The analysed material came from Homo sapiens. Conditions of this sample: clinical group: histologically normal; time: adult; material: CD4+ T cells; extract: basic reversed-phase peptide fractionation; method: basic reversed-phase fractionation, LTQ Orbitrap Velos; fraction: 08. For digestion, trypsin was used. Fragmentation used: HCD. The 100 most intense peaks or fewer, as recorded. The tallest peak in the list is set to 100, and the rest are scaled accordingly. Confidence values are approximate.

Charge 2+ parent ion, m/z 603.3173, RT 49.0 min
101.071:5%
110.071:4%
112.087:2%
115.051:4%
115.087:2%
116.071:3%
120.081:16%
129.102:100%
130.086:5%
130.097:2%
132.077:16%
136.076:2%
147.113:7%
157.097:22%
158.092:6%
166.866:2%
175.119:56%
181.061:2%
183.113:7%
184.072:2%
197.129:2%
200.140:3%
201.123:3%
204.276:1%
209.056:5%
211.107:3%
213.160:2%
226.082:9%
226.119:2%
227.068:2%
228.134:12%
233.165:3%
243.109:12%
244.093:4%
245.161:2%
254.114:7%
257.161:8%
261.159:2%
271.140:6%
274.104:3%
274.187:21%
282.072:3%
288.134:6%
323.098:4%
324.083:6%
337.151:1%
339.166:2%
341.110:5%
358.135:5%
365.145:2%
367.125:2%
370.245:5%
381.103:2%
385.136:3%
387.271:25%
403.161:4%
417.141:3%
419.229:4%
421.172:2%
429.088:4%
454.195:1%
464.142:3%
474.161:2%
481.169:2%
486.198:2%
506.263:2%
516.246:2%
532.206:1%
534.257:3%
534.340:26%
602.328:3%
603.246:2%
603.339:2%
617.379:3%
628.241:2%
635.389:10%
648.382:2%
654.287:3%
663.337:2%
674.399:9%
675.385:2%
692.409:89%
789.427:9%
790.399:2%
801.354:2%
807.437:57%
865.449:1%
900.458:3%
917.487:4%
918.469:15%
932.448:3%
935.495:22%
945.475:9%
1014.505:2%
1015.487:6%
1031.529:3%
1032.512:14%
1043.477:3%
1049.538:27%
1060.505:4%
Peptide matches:
#1 (carb)-INQDGTFLVR - firm, 99%
Molecular formula: C52H84N16O17; Monoisotopic mass: 1204.6200 Da; Mass error: +0.0 ppm; Bond coverage: 9 of 9; From protein: Lymphocyte cytosolic protein 2 (LCP2, Q13094); Organism: Homo sapiens
Peak assignments: 175.119 y1; 274.187 y2; 387.271 y3; 534.340 y4; 635.389 y5; 692.409 y6; 807.437 y7; 935.495 y8; 1049.538 y9; 157.097 b1; 271.140 b2; 932.448 b8; 158.092 y1-NH3; 257.161 y2-NH3; 370.245 y3-NH3; 617.379 y5-H2O; 674.399 y6-H2O; 675.385 y6-NH3; 789.427 y7-H2O; 917.487 y8-H2O; 918.469 y8-NH3; 1032.512 y9-NH3; 254.114 b2-NH3; 654.287 b6-H2O; 801.354 b7-H2O; 129.102 a1; 213.160 int(LV); 233.165 int(FL-CO); 243.109 int(NQ); 244.093 int(QD); 261.159 int(FL); 274.104 int(DGT); 358.135 int(NQD); 419.229 int(GTFL); 421.172 int(DGTF); 101.071 immonium Q; 112.087 immonium R-NH3; 120.081 immonium F